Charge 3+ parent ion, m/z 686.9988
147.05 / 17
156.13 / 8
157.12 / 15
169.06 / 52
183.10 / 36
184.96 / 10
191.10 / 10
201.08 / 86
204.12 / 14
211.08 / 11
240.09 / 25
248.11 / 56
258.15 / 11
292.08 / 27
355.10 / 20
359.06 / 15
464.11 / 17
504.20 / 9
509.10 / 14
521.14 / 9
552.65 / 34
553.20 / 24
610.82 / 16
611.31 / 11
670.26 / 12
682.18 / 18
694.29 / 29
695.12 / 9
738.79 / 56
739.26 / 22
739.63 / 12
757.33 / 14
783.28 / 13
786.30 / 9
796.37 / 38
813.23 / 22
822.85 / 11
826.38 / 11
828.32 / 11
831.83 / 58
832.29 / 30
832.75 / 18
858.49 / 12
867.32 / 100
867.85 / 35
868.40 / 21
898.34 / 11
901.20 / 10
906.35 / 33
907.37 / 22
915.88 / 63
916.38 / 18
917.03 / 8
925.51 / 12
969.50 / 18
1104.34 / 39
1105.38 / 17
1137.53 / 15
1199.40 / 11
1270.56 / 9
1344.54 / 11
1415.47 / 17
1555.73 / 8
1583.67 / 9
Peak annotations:
- 147.05: y1 +K
- 248.11: y2 +T
- 464.11: y4 +SE
- 694.29: y6 +TE
- 906.35: y8 +PD
- 682.18: y12²⁺
- 738.79: y13²⁺ +L
- 796.37: y14²⁺ +D
- 831.83: y15²⁺ +A
- 867.32: y16²⁺ +A
- 915.88: y17²⁺ +P
- 611.31: y17³⁺
- 783.28: b8
- 898.34: b9 +D
- 359.06: y3-H2O
- 858.49: y16-H2O²⁺
- 211.08: b2-H2O
- 201.08: a2
- 695.12: y6 iso1
- 907.37: y8 iso1
What it could be:
1. EVPAADLSDRVPDTESETK - confident
PTMs: none; Monoisotopic mass: 2057.9753 Da; Share of listed intensity explained: 47%; Bonds covered: 13 of 18; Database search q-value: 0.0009; Neutral mass: 2057.975 Da; Termini: one end was not made by the enzyme; Order taken from the database: E1-V2, R10-V11, P12-D13, T14-E15, S16-E17

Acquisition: Proteins were cut into peptides with trypsin. Fragmentation: HCD. Fragment tolerance: 0.5 m/z.